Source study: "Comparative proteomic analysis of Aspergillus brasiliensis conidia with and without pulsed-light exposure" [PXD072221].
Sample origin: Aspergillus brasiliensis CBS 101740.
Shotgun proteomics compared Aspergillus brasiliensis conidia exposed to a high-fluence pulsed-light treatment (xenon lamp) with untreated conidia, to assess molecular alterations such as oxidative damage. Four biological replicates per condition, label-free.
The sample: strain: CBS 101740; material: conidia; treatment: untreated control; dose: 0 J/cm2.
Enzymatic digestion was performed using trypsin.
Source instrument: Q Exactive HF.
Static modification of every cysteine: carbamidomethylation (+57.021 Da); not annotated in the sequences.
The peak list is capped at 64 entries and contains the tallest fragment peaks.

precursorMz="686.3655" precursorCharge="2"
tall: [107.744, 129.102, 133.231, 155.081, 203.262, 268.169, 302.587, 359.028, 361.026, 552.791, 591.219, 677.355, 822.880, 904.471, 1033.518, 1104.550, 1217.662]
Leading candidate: GPIAENIKSEASR (very likely, 90%)
Mods: none | Formula: C57H98N18O21 | Calculated monoisotopic mass: 1370.7154 Da | Precursor error: +0.8 ppm | Matched intensity: 51% | Backbone bonds with an ion: 5 of 12 | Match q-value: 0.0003 | Protein: Reticulon-like protein (ASPBRDRAFT_73790, A0A1L9UNV0) | Location: 18-30 | Protein's organism: Aspergillus brasiliensis | Residues the ladder does not order: G1-P2, N6-I7, K8-R13
Annotation: b2 (155.081), b3 (268.169), y10^2+ (552.791), y6 (677.355), y8 (904.471), y9 (1033.518), y10 (1104.550), y11 (1217.662)